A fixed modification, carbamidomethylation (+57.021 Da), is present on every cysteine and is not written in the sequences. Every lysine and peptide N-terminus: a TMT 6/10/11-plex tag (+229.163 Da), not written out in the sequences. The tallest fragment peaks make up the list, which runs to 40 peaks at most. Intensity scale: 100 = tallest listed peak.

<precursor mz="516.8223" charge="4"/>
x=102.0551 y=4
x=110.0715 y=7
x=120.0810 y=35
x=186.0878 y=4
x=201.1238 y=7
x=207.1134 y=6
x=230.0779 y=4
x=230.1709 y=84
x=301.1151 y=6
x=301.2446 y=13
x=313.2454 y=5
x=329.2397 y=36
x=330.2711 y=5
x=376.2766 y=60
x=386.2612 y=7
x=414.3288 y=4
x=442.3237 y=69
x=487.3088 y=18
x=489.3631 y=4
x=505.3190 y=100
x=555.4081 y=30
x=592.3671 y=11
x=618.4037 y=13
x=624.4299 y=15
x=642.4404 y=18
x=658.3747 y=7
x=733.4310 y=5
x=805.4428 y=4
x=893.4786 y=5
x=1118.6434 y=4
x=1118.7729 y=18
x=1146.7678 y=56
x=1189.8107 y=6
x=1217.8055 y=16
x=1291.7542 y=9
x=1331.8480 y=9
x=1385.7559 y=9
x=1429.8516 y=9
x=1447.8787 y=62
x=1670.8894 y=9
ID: VLISFKANDIEK
ID confidence: confident, 99%
Chemical formula: C87[13C]12H165N18[15N]3O25 | Calculated mass: 2063.2599 Da | Precursor mass error: +0.1 ppm | Matched intensity: 83% | Bond coverage: 10 of 11 | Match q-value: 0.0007 | From protein: Actin-related protein 2/3 complex subunit 5 (ARPC5, O15511) | Protein's organism: Homo sapiens
Peak annotations: y1 (376.2766); y2 (505.3190); y3 (618.4037); y4 (733.4310); b1 (329.2397); b2 (442.3237); b3 (555.4081); b4 (642.4404); b6 (1146.7678); b7 (1217.8055); b8 (1331.8480); y2-H2O (487.3088); b4-H2O (624.4299); b9-NH3 (1429.8516); a1 (301.2446); a2 (414.3288); a6 (1118.7729); a7 (1189.8107); internal AN (186.0878); internal IS (201.1238); internal ND (230.0779); internal AND (301.1151); internal SFK (592.3671); internal KAND (658.3747); imm E (102.0551); imm F (120.0810); intact tag (230.1709)

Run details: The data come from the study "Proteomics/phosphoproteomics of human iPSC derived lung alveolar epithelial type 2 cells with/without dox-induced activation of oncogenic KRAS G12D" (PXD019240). The material is from Homo sapiens. Experimental condition: strain: iPSC line with NKX2-1 GFP and SFTPC tdTomato reporters; material: iPSC-derived alveolar epithelial type 2 cells; genotype: doxycycline-inducible KRAS G12D in AAVS1; extract: whole proteome; tmt mix: doxycycline vs vehicle. The protease here was trypsin. Instrument = Q Exactive HF-X. Charge deconvolution was applied to those fragments whose charge was readable.